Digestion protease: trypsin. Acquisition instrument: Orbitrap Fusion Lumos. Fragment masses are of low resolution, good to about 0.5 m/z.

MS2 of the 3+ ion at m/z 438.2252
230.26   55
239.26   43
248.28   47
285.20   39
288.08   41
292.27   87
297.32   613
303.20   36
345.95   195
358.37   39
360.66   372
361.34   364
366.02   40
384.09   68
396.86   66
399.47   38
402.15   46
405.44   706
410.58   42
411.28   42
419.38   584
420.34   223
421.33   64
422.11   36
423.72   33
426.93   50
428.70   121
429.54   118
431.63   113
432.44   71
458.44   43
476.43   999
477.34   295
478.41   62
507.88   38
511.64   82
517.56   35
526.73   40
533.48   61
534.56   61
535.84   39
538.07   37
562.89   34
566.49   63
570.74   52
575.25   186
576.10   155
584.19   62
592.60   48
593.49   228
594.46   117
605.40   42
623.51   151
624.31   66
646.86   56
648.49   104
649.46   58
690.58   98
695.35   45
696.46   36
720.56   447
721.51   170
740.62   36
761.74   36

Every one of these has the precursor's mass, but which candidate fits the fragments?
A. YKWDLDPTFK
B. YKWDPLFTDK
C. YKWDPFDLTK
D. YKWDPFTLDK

C fits best. b and y ions matched in the spectrum: 11 for A, 15 for B, 18 for C and 16 for D.

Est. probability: 99%
Identified fragments:
ion	m/z
y4	476.43
b4++	297.32
b6++	419.38
y6	720.56
y6++	360.66
y3	361.34
y4 M+1	477.34
b4	593.49
b5++	345.95
y6 M+1	721.51
y5	623.51
b4 M+1	594.46
b5	690.58
b2	292.27
y8++	511.64
y2-H2O	230.26
y2	248.28
y4-H2O	458.44